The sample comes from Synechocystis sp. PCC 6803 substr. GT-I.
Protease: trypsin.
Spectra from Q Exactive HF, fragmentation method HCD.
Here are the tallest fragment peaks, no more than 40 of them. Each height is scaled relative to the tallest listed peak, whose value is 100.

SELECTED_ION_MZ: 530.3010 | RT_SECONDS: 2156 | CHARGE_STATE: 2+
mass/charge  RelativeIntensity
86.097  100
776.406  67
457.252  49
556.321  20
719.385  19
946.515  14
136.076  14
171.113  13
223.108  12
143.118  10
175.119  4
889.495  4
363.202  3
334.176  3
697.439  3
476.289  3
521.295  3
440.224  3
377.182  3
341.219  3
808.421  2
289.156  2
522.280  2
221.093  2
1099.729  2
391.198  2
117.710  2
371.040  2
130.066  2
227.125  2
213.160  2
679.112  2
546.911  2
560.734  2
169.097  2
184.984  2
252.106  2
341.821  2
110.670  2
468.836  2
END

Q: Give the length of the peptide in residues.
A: Residue count: 10.

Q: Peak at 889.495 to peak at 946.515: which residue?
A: The residue mass of glycine (G) is 57.021, which matches the gap of 57.020.

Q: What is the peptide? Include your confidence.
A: LGIGYVPQGR
Certainty: 0.99
Competing matches: -

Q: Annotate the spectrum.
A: [(86.097, "immonium L/I"), (136.076, "immonium Y"), (143.118, "a2"), (171.113, "b2"), (175.119, "y1"), (221.093, "int. GY"), (334.176, "int. IGY"), (341.219, "b4"), (391.198, "int. GIGY"), (440.224, "y4-17"), (457.252, "y4"), (521.295, "precursor-18^2"), (556.321, "y5"), (719.385, "y6"), (776.406, "y7"), (889.495, "y8"), (946.515, "y9")]

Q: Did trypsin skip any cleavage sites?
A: Zero missed sites.

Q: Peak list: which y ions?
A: y1, y4, y5, y6, y7, y8 and y9.

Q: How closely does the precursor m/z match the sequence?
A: The deviation from the calculated m/z of 530.3009 is +0.2 ppm.

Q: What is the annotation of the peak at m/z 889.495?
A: m/z 889.495 is y8: the last 8 residues (IGYVPQGR), charge 1+.